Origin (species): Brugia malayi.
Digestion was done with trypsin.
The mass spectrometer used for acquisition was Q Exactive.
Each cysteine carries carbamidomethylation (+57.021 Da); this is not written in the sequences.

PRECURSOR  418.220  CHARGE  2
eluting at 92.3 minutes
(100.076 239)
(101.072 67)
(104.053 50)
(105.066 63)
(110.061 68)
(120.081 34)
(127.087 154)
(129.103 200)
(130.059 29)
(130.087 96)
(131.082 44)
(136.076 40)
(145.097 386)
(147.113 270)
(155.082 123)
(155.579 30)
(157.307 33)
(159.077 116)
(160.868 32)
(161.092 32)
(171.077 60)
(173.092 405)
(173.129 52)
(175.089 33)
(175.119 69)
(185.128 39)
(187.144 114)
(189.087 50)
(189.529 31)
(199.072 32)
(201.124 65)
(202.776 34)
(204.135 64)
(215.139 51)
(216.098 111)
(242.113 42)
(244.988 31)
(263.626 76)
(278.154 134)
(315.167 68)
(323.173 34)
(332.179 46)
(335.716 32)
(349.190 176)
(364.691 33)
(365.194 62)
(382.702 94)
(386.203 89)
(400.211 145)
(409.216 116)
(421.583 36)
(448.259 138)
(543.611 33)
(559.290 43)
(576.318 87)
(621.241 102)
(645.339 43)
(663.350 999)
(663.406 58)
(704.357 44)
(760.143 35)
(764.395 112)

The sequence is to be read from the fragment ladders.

Given a precursor m/z of 418.220 and a charge of 2+, the neutral mass equals 834.425 Da.

Series: y; read from: C-terminus; start: water plus a proton (19.018):
y1 147.113: +128.095 = K
y2 278.154: +131.041 = M
y3 349.190: +71.036 = A
y4 448.259: +99.069 = V
y5 576.318: +128.059 = Q
y6 663.350: +87.032 = S
y7 764.395: +101.045 = T
Last y -> MH+ (whole peptide): 71.04 = A

The spectrum matches ATSQVAMK, whose calculated mass is 834.427 Da.

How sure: near certain
Interpreted peaks: 663.350 -> y6, 173.092 -> b2, 145.097 -> a2, 147.113 -> y1, 129.103 -> y1-H2O, 349.190 -> y3, 448.259 -> y4, 278.154 -> y2, 155.082 -> b2-H2O, 409.216 -> parent-H2O 2+, 764.395 -> y7, 216.098 -> internal SQ, 130.087 -> y1-NH3, 382.702 -> y7 2+, 386.203 -> internal SQVA, 576.318 -> y5, 315.167 -> internal SQV, 101.072 -> imm. Q, 171.077 -> internal TS-H2O, 104.053 -> imm. M, 189.087 -> internal TS, 332.179 -> y6 2+, 559.290 -> y5-NH3, 645.339 -> y6-H2O, 242.113 -> b3-H2O, 323.173 -> y6-H2O 2+, 161.092 -> internal TS-CO